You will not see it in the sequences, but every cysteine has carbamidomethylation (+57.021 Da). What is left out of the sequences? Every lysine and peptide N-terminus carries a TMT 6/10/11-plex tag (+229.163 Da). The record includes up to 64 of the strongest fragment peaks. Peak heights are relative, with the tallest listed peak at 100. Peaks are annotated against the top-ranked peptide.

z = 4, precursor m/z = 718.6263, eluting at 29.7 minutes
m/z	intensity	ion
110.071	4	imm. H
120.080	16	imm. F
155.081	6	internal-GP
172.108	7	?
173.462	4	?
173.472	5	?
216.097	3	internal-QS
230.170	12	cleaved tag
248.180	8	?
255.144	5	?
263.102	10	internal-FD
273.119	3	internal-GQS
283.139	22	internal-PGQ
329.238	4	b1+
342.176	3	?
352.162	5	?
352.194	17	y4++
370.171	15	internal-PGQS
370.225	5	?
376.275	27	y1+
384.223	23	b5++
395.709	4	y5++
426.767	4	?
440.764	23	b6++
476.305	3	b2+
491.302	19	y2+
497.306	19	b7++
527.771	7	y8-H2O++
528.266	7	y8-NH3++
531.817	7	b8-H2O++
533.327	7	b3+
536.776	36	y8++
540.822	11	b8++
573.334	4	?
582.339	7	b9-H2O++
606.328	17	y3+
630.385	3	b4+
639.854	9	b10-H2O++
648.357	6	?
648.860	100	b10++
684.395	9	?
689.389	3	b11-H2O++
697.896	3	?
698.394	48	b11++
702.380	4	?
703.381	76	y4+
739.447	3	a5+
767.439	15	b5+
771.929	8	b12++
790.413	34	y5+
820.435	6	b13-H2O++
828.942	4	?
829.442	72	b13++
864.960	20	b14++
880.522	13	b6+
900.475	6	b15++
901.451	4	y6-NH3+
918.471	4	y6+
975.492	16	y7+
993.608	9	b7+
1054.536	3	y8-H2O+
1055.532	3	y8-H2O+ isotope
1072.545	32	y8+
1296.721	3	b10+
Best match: VFGPHLLSTDVFDAAPGQSPDDK - confident
PTMs: only the fixed ones
Formula: C124[13C]8H201N29[15N]2O40
Monoisotopic mass: 2870.4856 Da
Backbone bonds with an ion: 21 of 22
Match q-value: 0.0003
Protein: 26S proteasome regulatory subunit rpn5-like protein (CTHT_0014020, G0S1L4)
Neutral mass: 2870.476 Da
Stretches of unproven order: T9-D10

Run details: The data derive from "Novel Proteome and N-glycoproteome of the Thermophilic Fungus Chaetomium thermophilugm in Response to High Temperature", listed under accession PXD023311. The sample material stems from Thermochaetoides thermophila. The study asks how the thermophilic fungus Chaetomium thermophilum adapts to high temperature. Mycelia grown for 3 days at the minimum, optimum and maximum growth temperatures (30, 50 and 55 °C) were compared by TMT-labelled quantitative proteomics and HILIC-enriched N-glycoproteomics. Sample details: strain: CGMCC 3.17990; material: mycelium; medium: CCM medium; time: 3 days growth; temperature: 30, 50 and 55 °C mixed in one TMT set; fraction: 18. Protein cleavage by trypsin. Acquisition details: instrument Q Exactive Plus, fragmentation HCD.